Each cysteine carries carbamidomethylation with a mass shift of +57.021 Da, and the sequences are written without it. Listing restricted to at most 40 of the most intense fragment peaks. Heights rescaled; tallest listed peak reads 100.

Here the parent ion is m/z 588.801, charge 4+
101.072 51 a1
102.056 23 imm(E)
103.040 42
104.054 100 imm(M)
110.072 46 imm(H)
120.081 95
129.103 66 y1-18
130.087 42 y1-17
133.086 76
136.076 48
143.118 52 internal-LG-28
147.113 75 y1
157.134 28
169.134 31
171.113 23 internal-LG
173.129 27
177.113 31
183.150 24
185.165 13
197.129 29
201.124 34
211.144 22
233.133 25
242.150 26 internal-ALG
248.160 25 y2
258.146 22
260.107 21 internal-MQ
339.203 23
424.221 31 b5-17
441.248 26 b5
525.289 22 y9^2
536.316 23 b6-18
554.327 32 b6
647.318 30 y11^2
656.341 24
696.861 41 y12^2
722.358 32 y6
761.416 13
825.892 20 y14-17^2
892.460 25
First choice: QAALGIMQM[Oxidation]VEDTLIEHAHTK (uncertain, 60%); QAALGIM[Oxidation]QMVEDTLIEHAHTK (outside chance, 30%)
Localization is not certain.
Taxon: Homo sapiens

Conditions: The sample was prepared from Homo sapiens. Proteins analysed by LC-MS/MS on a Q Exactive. Sample details: method: Q Exactive, LC-MS/MS. The enzyme used for digestion was trypsin. Fragmentation mode: HCD.